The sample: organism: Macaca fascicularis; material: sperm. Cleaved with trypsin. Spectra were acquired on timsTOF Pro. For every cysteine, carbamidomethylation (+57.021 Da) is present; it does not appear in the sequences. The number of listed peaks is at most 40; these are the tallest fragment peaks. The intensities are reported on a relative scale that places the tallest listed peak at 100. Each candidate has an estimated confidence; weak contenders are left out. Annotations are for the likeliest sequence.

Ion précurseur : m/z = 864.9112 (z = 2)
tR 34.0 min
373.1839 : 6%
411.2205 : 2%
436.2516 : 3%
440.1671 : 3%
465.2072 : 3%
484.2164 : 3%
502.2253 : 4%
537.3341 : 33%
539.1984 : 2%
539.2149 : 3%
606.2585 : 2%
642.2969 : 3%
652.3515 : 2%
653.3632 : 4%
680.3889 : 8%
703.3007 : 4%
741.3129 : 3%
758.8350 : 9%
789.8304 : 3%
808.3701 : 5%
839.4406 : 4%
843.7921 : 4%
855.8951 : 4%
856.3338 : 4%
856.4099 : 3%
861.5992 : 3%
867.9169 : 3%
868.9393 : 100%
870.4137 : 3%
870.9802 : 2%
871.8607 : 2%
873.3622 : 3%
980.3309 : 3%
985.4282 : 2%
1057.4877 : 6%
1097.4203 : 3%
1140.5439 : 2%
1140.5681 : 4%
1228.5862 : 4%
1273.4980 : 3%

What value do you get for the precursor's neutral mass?
The m/z less the proton mass (1.00728), all multiplied by 2, is 1727.808 Da.

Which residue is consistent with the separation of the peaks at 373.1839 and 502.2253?
The spacing of 129.0414 matches glutamate (E), whose residue mass is 129.0426.

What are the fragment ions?
537.33 = y5 | 652.35 = y6 | 1140.57 = y10 | 758.84 = y13++ | 808.37 = y14++ | 373.18 = b3 | 502.23 = b4 | 703.30 = b6 | 411.22 = y7-NH3++ | 484.22 = b4-H2O | 873.36 = b8-H2O | 855.90 = prec-H2O++ | 856.41 = prec-NH3++

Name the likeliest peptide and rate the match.
IVCESNSTWDPPVPK (confidence 99%)

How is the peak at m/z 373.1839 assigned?
Assignment for m/z 373.1839: b3, i.e. the first 3 residues (IVC), charge 1+.

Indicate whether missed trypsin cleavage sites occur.
Zero.

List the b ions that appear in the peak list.
b3, b4 and b6.